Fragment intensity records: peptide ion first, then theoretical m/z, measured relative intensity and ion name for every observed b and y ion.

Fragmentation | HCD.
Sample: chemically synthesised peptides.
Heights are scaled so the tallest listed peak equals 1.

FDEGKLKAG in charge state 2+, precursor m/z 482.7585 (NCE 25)
pico 147.0764 intens. 0.370 "y2"
pico 263.1026 intens. 0.930 "b2"
pico 275.1714 intens. 0.140 "y3"
pico 351.7109 intens. 0.490 "y7 2+"
pico 388.2554 intens. 0.160 "y4"
pico 392.1452 intens. 0.110 "b3"
pico 409.2243 intens. 0.510 "y8 2+"
pico 409.7240 intens. 0.340 "b7 2+"
pico 445.2425 intens. 0.600 "b8 2+"
pico 573.3719 intens. 0.540 "y6"
pico 577.2617 intens. 0.100 "b5"
pico 690.3457 intens. 0.280 "b6"
pico 702.4145 intens. 1.000 "y7"
pico 817.4414 intens. 0.650 "y8"
pico 818.4407 intens. 0.440 "b7"

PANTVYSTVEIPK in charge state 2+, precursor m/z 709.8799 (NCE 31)
pico 147.1128 intens. 0.170 "y1"
pico 169.0972 intens. 0.330 "b2"
pico 244.1656 intens. 1.000 "y2"
pico 283.1401 intens. 0.440 "b3"
pico 357.2496 intens. 0.150 "y3"
pico 384.1878 intens. 0.350 "b4"
pico 483.2562 intens. 0.180 "b5"
pico 486.2922 intens. 0.080 "y4"
pico 646.3195 intens. 0.080 "b6"
pico 686.4083 intens. 0.050 "y6"
pico 733.3515 intens. 0.020 "b7"
pico 773.4404 intens. 0.210 "y7"
pico 933.4677 intens. 0.040 "b9"
pico 936.5037 intens. 0.580 "y8"
pico 1035.5721 intens. 0.180 "y9"
pico 1062.5103 intens. 0.100 "b10"
pico 1136.6198 intens. 0.080 "y10"
pico 1175.5942 intens. 0.030 "b11"
pico 1250.6627 intens. 0.160 "y11"
pico 1321.6998 intens. 0.080 "y12"

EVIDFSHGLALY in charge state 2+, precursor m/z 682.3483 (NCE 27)
pico 182.0812 intens. 0.890 "y1"
pico 229.1183 intens. 0.580 "b2"
pico 295.1652 intens. 0.500 "y2"
pico 342.2024 intens. 0.060 "b3"
pico 366.2024 intens. 0.040 "y3"
pico 457.2293 intens. 0.030 "b4"
pico 499.7507 intens. 0.050 "b9 2+"
pico 535.2693 intens. 0.140 "b10 2+"
pico 568.2928 intens. 0.030 "y10 2+"
pico 604.2977 intens. 0.010 "b5"
pico 673.3668 intens. 0.070 "y6"
pico 691.3297 intens. 0.010 "b6"
pico 760.3988 intens. 0.110 "y7"
pico 828.3887 intens. 0.040 "b7"
pico 885.4101 intens. 0.080 "b8"
pico 907.4672 intens. 0.120 "y8"
pico 998.4942 intens. 0.280 "b9"
pico 1022.4942 intens. 0.410 "y9"
pico 1069.5312 intens. 1.000 "b10"
pico 1135.5782 intens. 0.480 "y10"
pico 1182.6154 intens. 0.340 "b11"

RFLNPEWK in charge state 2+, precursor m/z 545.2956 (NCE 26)
pico 147.1128 intens. 0.160 "y1"
pico 314.6819 intens. 0.020 "b5 2+"
pico 333.1921 intens. 0.590 "y2"
pico 379.2032 intens. 0.030 "b6 2+"
pico 417.2609 intens. 0.020 "b3"
pico 472.2429 intens. 0.030 "b7 2+"
pico 531.3038 intens. 0.260 "b4"
pico 559.2875 intens. 0.090 "y4"
pico 628.3566 intens. 0.010 "b5"
pico 673.3304 intens. 0.010 "y5"
pico 757.3992 intens. 1.000 "b6"
pico 933.4828 intens. 0.020 "y7"
pico 943.4785 intens. 0.240 "b7"

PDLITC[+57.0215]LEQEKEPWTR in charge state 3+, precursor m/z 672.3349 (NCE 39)
pico 175.1190 intens. 0.190 "y1"
pico 213.0870 intens. 1.000 "b2"
pico 276.1666 intens. 0.060 "y2"
pico 326.1711 intens. 0.420 "b3"
pico 439.2551 intens. 0.040 "b4"
pico 462.2459 intens. 0.040 "y3"
pico 540.3028 intens. 0.020 "b5"
pico 559.2987 intens. 0.840 "y4"
pico 601.7936 intens. 0.010 "y9 2+"
pico 658.3357 intens. 0.020 "y10 2+"
pico 688.3413 intens. 0.180 "y5"
pico 700.3334 intens. 0.020 "b6"
pico 738.3510 intens. 0.040 "y11 2+"
pico 788.8749 intens. 0.040 "y12 2+"
pico 813.4175 intens. 0.010 "b7"
pico 816.4363 intens. 0.230 "y6"
pico 845.4169 intens. 0.010 "y13 2+"
pico 945.4789 intens. 0.180 "y7"
pico 1073.5375 intens. 0.190 "y8"
pico 1202.5801 intens. 0.200 "y9"
pico 1315.6641 intens. 0.100 "y10"
pico 1475.6947 intens. 0.050 "y11"
pico 1576.7424 intens. 0.050 "y12"

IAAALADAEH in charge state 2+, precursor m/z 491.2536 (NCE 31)
pico 156.0768 intens. 0.420 "y1"
pico 185.1284 intens. 1.000 "b2"
pico 256.1656 intens. 0.560 "b3"
pico 285.1194 intens. 0.160 "y2"
pico 327.2027 intens. 0.310 "b4"
pico 328.1559 intens. 0.080 "y6 2+"
pico 356.1565 intens. 0.200 "y3"
pico 363.6745 intens. 0.020 "y7 2+"
pico 399.1931 intens. 0.020 "y8 2+"
pico 440.2867 intens. 0.030 "b5"
pico 471.1834 intens. 0.250 "y4"
pico 542.2205 intens. 0.620 "y5"
pico 655.3046 intens. 0.470 "y6"
pico 726.3417 intens. 0.350 "y7"
pico 797.3788 intens. 0.750 "y8"
pico 868.4159 intens. 0.360 "y9"

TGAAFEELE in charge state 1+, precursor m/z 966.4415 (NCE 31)
pico 148.0604 intens. 0.280 "y1"
pico 159.0764 intens. 0.180 "b2"
pico 230.1135 intens. 1.000 "b3"
pico 261.1445 intens. 0.310 "y2"
pico 301.1506 intens. 1.000 "b4"
pico 390.1871 intens. 0.120 "y3"
pico 448.2191 intens. 0.620 "b5"
pico 577.2617 intens. 0.350 "b6"
pico 706.3043 intens. 0.560 "b7"
pico 819.3883 intens. 0.160 "b8"

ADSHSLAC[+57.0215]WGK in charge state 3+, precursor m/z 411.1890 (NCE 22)
pico 147.1128 intens. 0.030 "y1"
pico 187.0713 intens. 0.100 "b2"
pico 204.1343 intens. 0.060 "y2"
pico 249.6008 intens. 0.010 "b5 2+"
pico 275.6258 intens. 0.050 "y4 2+"
pico 306.1428 intens. 0.020 "b6 2+"
pico 311.1443 intens. 0.040 "y5 2+"
pico 341.6614 intens. 0.020 "b7 2+"
pico 390.2136 intens. 0.140 "y3"
pico 421.6767 intens. 0.010 "b8 2+"
pico 479.7318 intens. 0.120 "y8 2+"
pico 498.1943 intens. 0.020 "b5"
pico 523.2478 intens. 0.560 "y9 2+"
pico 550.2442 intens. 0.230 "y4"
pico 580.7613 intens. 1.000 "y10 2+"
pico 611.2784 intens. 0.090 "b6"
pico 621.2814 intens. 0.190 "y5"
pico 682.3155 intens. 0.060 "b7"
pico 734.3654 intens. 0.040 "y6"
pico 821.3975 intens. 0.100 "y7"
pico 842.3461 intens. 0.020 "b8"

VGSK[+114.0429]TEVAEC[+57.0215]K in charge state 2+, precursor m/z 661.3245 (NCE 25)
pico 147.1128 intens. 0.110 "y1"
pico 157.0972 intens. 0.050 "b2"
pico 244.1292 intens. 0.030 "b3"
pico 307.1435 intens. 0.540 "y2"
pico 436.1860 intens. 0.220 "y3"
pico 486.2671 intens. 0.270 "b4"
pico 507.2232 intens. 0.550 "y4"
pico 539.7635 intens. 0.290 "y8 2+"
pico 583.2795 intens. 1.000 "y9 2+"
pico 587.3148 intens. 0.150 "b5"
pico 606.2916 intens. 0.240 "y5"
pico 611.7902 intens. 0.790 "y10 2+"
pico 716.3574 intens. 0.180 "b6"
pico 735.3342 intens. 0.350 "y6"
pico 815.4258 intens. 0.340 "b7"
pico 836.3818 intens. 0.810 "y7"
pico 886.4629 intens. 0.210 "b8"
pico 1015.5055 intens. 0.340 "b9"
pico 1078.5198 intens. 0.100 "y8"
pico 1165.5518 intens. 0.070 "y9"
pico 1175.5361 intens. 0.110 "b10"
pico 1222.5732 intens. 0.110 "y10"

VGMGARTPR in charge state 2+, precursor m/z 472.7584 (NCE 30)
pico 157.0972 intens. 0.611 "b2"
pico 175.1190 intens. 1.000 "y1"
pico 272.1717 intens. 0.750 "y2"
pico 329.1932 intens. 0.389 "y6 2+"
pico 373.2194 intens. 0.444 "y3"
pico 394.7134 intens. 0.528 "y7 2+"
pico 416.1962 intens. 0.139 "b5"
pico 423.2242 intens. 0.833 "y8 2+"
pico 572.2973 intens. 0.333 "b6"
pico 657.3791 intens. 0.111 "y6"
pico 673.3450 intens. 0.361 "b7"
pico 788.4196 intens. 0.806 "y7"
pico 845.4410 intens. 0.194 "y8"

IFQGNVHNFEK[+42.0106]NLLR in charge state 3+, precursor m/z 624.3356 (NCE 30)
pico 175.1190 intens. 0.070 "y1"
pico 261.1598 intens. 0.220 "b2"
pico 288.2030 intens. 0.040 "y2"
pico 389.2183 intens. 0.020 "b3"
pico 401.2871 intens. 0.040 "y3"
pico 515.3300 intens. 0.070 "y4"
pico 606.8278 intens. 0.280 "y9 2+"
pico 656.3621 intens. 0.080 "y10 2+"
pico 685.4355 intens. 0.110 "y5"
pico 713.3835 intens. 0.070 "y11 2+"
pico 741.8942 intens. 0.980 "y12 2+"
pico 805.9235 intens. 0.530 "y13 2+"
pico 814.4781 intens. 0.120 "y6"
pico 879.4577 intens. 1.000 "y14 2+"
pico 961.5466 intens. 0.170 "y7"
pico 1075.5895 intens. 0.310 "y8"
pico 1212.6484 intens. 0.210 "y9"
pico 1311.7168 intens. 0.040 "y10"
pico 1482.7811 intens. 0.010 "y12"